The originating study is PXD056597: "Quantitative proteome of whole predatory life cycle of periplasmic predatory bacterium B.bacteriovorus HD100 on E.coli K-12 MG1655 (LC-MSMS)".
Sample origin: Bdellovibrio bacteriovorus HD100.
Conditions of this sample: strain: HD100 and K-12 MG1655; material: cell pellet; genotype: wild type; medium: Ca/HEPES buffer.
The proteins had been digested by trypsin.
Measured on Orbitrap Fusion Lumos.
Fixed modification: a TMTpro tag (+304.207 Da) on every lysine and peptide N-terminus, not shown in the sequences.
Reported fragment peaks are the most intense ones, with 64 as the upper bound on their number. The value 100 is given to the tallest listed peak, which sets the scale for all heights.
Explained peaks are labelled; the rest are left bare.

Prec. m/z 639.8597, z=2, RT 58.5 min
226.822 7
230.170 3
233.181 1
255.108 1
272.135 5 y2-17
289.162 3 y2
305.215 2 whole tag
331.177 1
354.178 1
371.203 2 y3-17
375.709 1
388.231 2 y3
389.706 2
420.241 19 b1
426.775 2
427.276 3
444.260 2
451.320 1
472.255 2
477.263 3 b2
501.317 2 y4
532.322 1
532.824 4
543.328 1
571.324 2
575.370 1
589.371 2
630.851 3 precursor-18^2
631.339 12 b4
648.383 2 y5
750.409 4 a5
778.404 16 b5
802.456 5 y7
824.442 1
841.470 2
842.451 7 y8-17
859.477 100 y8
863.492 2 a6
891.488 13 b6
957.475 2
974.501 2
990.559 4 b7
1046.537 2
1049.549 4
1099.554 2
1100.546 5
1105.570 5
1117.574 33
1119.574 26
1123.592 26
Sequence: DGPGFLVNR, 99%
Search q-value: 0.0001; Source protein: enoyl-CoA hydratase (Bd1836, Q6MM12); Residues: 498-506; Organism: Bdellovibrio bacteriovorus; Residues the ladder does not order: P3-G4, N8-R9